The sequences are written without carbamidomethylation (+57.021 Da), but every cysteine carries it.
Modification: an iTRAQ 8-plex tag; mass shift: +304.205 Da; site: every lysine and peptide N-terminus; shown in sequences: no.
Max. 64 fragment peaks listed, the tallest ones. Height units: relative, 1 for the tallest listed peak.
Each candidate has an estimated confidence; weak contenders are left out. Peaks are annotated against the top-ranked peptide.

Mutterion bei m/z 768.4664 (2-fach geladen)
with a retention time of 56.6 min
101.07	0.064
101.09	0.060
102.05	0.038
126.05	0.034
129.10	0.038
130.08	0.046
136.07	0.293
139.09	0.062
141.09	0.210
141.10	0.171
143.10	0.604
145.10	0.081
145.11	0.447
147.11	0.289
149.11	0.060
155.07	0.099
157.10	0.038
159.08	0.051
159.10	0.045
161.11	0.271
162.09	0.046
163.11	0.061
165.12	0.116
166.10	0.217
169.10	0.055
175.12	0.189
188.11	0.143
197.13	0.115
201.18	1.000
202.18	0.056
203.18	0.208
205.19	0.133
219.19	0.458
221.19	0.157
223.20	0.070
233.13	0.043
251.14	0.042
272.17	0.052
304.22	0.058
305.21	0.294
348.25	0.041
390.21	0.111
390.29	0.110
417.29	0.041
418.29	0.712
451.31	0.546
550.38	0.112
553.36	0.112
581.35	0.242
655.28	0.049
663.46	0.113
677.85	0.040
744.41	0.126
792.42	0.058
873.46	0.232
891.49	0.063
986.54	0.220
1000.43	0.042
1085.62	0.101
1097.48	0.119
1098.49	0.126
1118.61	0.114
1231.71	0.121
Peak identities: y_1 = 451.31; y_2 = 550.38; y_3 = 663.46; y_6 = 1118.61; b_1 = 418.29; b_2 = 581.35; b_3 = 744.41; b_4 = 873.46; b_5 = 986.54; b_6 = 1085.62; a_1 = 390.29; a_2 = 553.36; Imm-E = 102.05; Imm-Y = 136.07
Call: LYYELVK, probability 98%
Mods: only the fixed ones
Theoretical neutral mass: 1534.9220 Da
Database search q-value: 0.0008
Taxon: Drosophila melanogaster

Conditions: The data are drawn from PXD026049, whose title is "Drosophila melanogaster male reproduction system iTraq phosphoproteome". organism=Drosophila melanogaster. The study asks how Wolbachia (wMel) infection changes the phosphoproteome of the male reproductive system of Drosophila melanogaster, in relation to spermatogenesis. Male reproductive systems from Wolbachia-infected flies and uninfected (Wolbachia-free) flies were compared in three biological replicates each using iTRAQ labelling and phosphopeptide enrichment. Sample details: material: male reproductive system (testis, accessory gland, ejaculatory duct, ejaculatory bulb); extract: TiO2 phosphopeptide enrichment; mixed conditions: Wolbachia wMel-infected and uninfected males, 3 replicates each. Protease used: trypsin. MS2 spectra: HCD, acquired on Q Exactive HF.